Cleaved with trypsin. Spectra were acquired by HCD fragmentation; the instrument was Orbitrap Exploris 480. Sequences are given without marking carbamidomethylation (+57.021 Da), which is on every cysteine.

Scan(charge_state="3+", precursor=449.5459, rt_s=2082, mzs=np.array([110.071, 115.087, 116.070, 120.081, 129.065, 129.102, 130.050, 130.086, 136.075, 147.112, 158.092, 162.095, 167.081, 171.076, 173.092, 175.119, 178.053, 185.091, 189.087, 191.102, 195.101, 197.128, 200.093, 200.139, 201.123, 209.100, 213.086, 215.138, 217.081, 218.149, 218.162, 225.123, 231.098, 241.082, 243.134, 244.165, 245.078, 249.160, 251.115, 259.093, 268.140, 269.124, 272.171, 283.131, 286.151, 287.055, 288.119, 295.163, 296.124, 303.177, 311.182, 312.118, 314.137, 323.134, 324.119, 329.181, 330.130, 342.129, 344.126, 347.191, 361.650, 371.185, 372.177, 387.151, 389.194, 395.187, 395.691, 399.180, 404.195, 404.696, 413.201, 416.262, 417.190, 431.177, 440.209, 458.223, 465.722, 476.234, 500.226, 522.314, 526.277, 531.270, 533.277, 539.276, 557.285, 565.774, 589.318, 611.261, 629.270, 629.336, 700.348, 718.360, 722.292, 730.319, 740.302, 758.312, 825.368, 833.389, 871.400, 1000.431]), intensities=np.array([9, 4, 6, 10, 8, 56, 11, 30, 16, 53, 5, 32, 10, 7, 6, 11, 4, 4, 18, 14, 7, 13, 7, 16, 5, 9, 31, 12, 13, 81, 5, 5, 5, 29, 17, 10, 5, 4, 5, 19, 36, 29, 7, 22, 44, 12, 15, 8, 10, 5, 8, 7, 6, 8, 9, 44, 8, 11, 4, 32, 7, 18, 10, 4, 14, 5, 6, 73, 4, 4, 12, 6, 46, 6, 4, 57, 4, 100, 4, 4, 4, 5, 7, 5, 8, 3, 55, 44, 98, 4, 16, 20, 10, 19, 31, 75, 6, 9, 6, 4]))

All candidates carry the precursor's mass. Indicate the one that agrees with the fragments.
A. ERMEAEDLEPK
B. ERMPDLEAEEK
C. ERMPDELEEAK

Choose C, ERMPDELEEAK. b and y ions with a match: 7 for A, 10 for B and 16 for C.

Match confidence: almost certain
Matched peaks: 129.102: y1-18, 130.086: y1-17, 147.112: y1, 185.091: int(PD-28), 200.093: b3-18^2, 200.139: y2-18, 201.123: y2-17, 209.100: b3^2, 213.086: int(PD), 215.138: int(EL-28), 217.081: int(DE-28), 218.149: y2, 225.123: int(EL-18), 231.098: int(EE-28), 241.082: int(EE-18), 243.134: int(EL), 245.078: int(DE), 259.093: int(EE), 268.140: b2-18, 269.124: b2-17, 286.151: b2, 295.163: y5^2, 312.118: int(EEA-18), 324.119: int(PDE-18), 329.181: y3-18, 330.130: int(EEA), 342.129: int(PDE), 344.126: int(MPD), 347.191: y3, 372.177: int(ELE), 389.194: a3, 399.180: b3-18, 417.190: b3, 458.223: y4-18, 465.722: y8^2, 476.234: y4, 500.226: int(RMPD), 589.318: y5, 611.261: b5-18, 629.270: b5, 700.348: y6-18, 718.360: y6, 730.319: a6, 740.302: b6-18, 758.312: b6, 833.389: y7, 871.400: b7, 1000.431: b8